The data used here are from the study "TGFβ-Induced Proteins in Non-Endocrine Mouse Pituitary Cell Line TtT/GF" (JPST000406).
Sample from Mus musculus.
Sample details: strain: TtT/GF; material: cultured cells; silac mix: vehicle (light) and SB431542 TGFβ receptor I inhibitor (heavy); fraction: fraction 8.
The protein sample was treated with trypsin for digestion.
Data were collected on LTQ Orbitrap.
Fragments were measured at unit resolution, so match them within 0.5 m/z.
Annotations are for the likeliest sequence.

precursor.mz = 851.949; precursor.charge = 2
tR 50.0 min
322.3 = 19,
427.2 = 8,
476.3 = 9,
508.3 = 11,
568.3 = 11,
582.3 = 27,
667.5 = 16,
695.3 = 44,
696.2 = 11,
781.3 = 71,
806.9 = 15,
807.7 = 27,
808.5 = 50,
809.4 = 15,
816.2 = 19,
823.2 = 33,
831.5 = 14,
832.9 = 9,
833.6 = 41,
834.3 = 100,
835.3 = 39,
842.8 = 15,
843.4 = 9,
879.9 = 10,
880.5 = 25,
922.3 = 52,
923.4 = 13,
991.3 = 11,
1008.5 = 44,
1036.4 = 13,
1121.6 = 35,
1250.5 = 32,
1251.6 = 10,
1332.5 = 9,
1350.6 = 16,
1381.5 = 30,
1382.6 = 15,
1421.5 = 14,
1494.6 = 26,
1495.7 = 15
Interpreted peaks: {"y7": 667.5, "y8": 781.3, "y9": 880.5, "y10": 1008.5, "y11": 1121.6, "y12": 1250.5, "y13": 1381.5, "y14": 1494.6, "b3": 322.3, "b5": 582.3, "b6": 695.3, "b7": 823.2, "b8": 922.3, "b9": 1036.4, "b13": 1350.6, "b14": 1421.5, "b13-H2O": 1332.5, "precursor-H2O 2+": 842.8, "b6 M+1": 696.2, "b8 M+1": 923.4, "y13 M+1": 1382.6, "y14 M+1": 1495.7}
Peptide call: AHLMEIQVNGGTVAEK[+6.0201]
Confidence: 0.99
PTMs: a heavy SILAC label on K16; Chemical formula: C66[13C]6H121N21O24S; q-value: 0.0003; Species: Mus musculus; Order taken from the database: A1-H2, G10-V13, E15-K16